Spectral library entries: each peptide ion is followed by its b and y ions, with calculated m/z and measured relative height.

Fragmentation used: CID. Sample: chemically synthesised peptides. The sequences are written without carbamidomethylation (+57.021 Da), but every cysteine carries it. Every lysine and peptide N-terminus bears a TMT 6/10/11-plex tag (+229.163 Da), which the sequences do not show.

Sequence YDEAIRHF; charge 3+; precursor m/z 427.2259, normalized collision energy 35
166.09, 140 (y1+)
230.13, 20 (y3++)
286.67, 70 (y4++)
303.15, 40 (y2+)
322.19, 200 (y5++)
386.71, 220 (y6++)
393.23, 30 (b1+)
459.25, 180 (y3+)
489.27, 210 (b6++)
508.26, 440 (b2+)
557.80, 999 (b7++)
572.33, 200 (y4+)
637.30, 270 (b3+)
643.37, 60 (y5+)
708.34, 110 (b4+)
821.42, 10 (b5+)
977.53, 10 (b6+)

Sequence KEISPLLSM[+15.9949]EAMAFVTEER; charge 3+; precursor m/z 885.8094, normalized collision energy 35
304.16, 80 (y2+)
358.74, 160 (b2++)
415.28, 120 (b3++)
433.20, 80 (y3+)
458.80, 200 (b4++)
507.32, 40 (b5++)
527.26, 40 (y9++)
534.25, 200 (y4+)
563.87, 679 (b6++)
587.43, 40 (b1+)
620.41, 799 (b7++)
633.32, 240 (y5+)
663.92, 480 (b8++)
665.29, 80 (y11++)
716.47, 80 (b2+)
737.44, 200 (b9++)
765.35, 80 (y13++)
780.39, 599 (y6+)
801.96, 639 (b10++)
829.55, 440 (b3+)
837.48, 999 (b11++)
851.43, 599 (y7+)
870.42, 280 (y15++)
903.00, 400 (b12++)
916.59, 320 (b4+)
938.52, 519 (b13++)
970.48, 40 (y17++)
982.47, 519 (y8+)
1012.05, 160 (b14++)
1013.64, 40 (b5+)
1053.50, 400 (y9+)
1061.59, 240 (b15++)
1112.11, 40 (b16++)
1126.72, 200 (b6+)
1176.63, 80 (b17++)
1182.55, 280 (y10+)
1239.81, 200 (b7+)
1241.15, 160 (b18++)
1326.84, 80 (b8+)
1329.58, 120 (y11+)
1416.61, 160 (y12+)

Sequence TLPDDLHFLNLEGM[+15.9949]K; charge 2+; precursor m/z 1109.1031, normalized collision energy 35
331.22, 67 (b1+)
444.30, 266 (b2+)
580.33, 133 (y3+)
656.38, 400 (b4+)
771.41, 999 (b5+)
884.49, 200 (b6+)
887.46, 67 (y13++)
936.50, 133 (y6+)
944.00, 67 (y14++)
1021.55, 266 (b7+)
1049.59, 133 (y7+)
1168.62, 200 (b8+)
1196.65, 200 (y8+)
1281.70, 133 (b9+)
1333.71, 133 (y9+)
1395.75, 67 (b10+)
1446.80, 466 (y10+)
1508.83, 67 (b11+)
1561.82, 200 (y11+)
1637.87, 200 (b12+)
1773.90, 200 (y13+)

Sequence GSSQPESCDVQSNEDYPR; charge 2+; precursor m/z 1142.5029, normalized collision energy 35
374.22, 30 (b2+)
435.24, 529 (y3+)
461.26, 70 (b3+)
550.26, 70 (y4+)
589.31, 519 (b4+)
679.30, 30 (y5+)
686.37, 20 (b5+)
793.35, 60 (y6+)
815.41, 240 (b6+)
880.38, 240 (y7+)
902.44, 70 (b7+)
999.41, 40 (y17++)
1008.44, 100 (y8+)
1062.47, 100 (b8+)
1107.51, 999 (y9+)
1177.50, 789 (b9+)
1222.53, 90 (y10+)
1276.57, 170 (b10+)
1382.56, 100 (y11+)
1404.63, 180 (b11+)
1469.60, 310 (y12+)
1491.66, 30 (b12+)
1598.64, 10 (y13+)
1605.70, 60 (b13+)
1695.69, 420 (y14+)
1734.74, 110 (b14+)
1849.77, 669 (b15+)
1910.78, 30 (y16+)
1997.81, 10 (y17+)

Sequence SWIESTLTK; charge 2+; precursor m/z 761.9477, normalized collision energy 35
317.20, 280 (b1+)
376.28, 410 (y1+)
477.32, 599 (y2+)
503.28, 599 (b2+)
590.41, 350 (y3+)
616.37, 619 (b3+)
691.46, 360 (y4+)
745.41, 999 (b4+)
778.49, 879 (y5+)
832.44, 260 (b5+)
907.53, 999 (y6+)
933.49, 280 (b6+)
1020.61, 669 (y7+)
1046.57, 320 (b7+)
1147.62, 270 (b8+)
1206.69, 450 (y8+)

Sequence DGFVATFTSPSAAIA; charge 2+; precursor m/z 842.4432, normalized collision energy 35
345.20, 34 (b1+)
529.30, 344 (y6+)
549.29, 69 (b3+)
616.33, 276 (y7+)
648.36, 241 (b4+)
717.38, 172 (y8+)
719.39, 379 (b5+)
820.44, 999 (b6+)
864.45, 172 (y9+)
965.49, 103 (y10+)
967.51, 413 (b7+)
1036.53, 103 (y11+)
1068.56, 551 (b8+)
1155.59, 654 (b9+)
1339.67, 34 (b11+)
1410.71, 69 (b12+)
1481.75, 138 (b13+)

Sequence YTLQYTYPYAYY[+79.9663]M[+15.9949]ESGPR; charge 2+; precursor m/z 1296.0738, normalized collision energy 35
393.23, 60 (b1+)
416.23, 60 (y4+)
494.28, 110 (b2+)
545.27, 20 (y5+)
607.37, 180 (b3+)
692.30, 40 (y6+)
715.28, 20 (y11++)
735.42, 509 (b4+)
796.81, 10 (y12++)
898.49, 450 (b5+)
928.87, 20 (y14++)
935.33, 80 (y7+)
992.89, 10 (y15++)
999.53, 609 (b6+)
1049.44, 20 (y16++)
1098.40, 140 (y8+)
1162.60, 889 (b7+)
1169.43, 160 (y9+)
1259.65, 90 (b8+)
1332.50, 110 (y10+)
1422.71, 180 (b9+)
1429.55, 999 (y11+)
1493.75, 130 (b10+)
1592.61, 260 (y12+)
1656.81, 90 (b11+)
1693.66, 230 (y13+)
1856.72, 190 (y14+)
1899.84, 40 (b12+)

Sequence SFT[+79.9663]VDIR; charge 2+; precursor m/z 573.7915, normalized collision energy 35
175.12, 50 (y1+)
288.20, 999 (y2+)
403.23, 30 (y3+)
502.30, 120 (y4+)
645.28, 10 (b3+)
744.35, 20 (b4+)
859.38, 649 (b5+)
972.46, 30 (b6+)

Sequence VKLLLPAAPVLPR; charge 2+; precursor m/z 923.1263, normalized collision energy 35
272.17, 20 (y2+)
329.24, 50 (b1+)
385.26, 20 (y3+)
467.30, 20 (y9++)
561.90, 40 (b6++)
581.38, 160 (y5+)
597.42, 200 (b7++)
632.94, 440 (b8++)
652.41, 60 (y6+)
681.47, 60 (b9++)
686.50, 320 (b2+)
723.45, 50 (y7+)
731.00, 120 (b10++)
759.01, 350 (y12++)
787.54, 50 (b11++)
799.58, 340 (b3+)
820.50, 999 (y8+)
836.07, 50 (b12++)
912.66, 270 (b4+)
933.59, 240 (y9+)
1025.75, 799 (b5+)
1046.67, 320 (y10+)
1122.80, 10 (b6+)
1159.76, 300 (y11+)
1193.84, 100 (b7+)
1264.88, 250 (b8+)
1361.93, 10 (b9+)
1461.00, 40 (b10+)
1517.01, 200 (y12+)
1574.08, 80 (b11+)
1671.13, 30 (b12+)

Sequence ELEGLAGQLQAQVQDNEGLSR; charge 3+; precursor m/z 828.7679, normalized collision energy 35
262.15, 237 (y2+)
281.15, 17 (y5++)
338.17, 34 (y6++)
359.21, 102 (b1+)
375.24, 85 (y3+)
432.26, 356 (y4+)
459.72, 119 (y8++)
472.30, 119 (b2+)
509.25, 34 (y9++)
561.30, 305 (y5+)
573.28, 186 (y10++)
601.34, 220 (b3+)
608.80, 203 (y11++)
658.36, 220 (b4+)
672.83, 169 (y12++)
675.34, 271 (y6+)
729.37, 373 (y13++)
771.45, 610 (b5+)
790.37, 762 (y7+)
793.40, 525 (y14++)
821.91, 102 (y15++)
842.48, 576 (b6+)
857.43, 102 (y16++)
899.50, 152 (b7+)
913.97, 152 (y17++)
918.43, 999 (y8+)
942.48, 102 (y18++)
1007.00, 102 (y19++)
1017.50, 474 (y9+)
1027.56, 949 (b8+)
1063.55, 169 (y20++)
1140.65, 271 (b9+)
1145.55, 305 (y10+)
1216.59, 254 (y11+)
1268.70, 237 (b10+)
1339.74, 169 (b11+)
1344.65, 85 (y12+)
1457.73, 34 (y13+)
1467.80, 102 (b12+)
1566.87, 85 (b13+)
1694.93, 17 (b14+)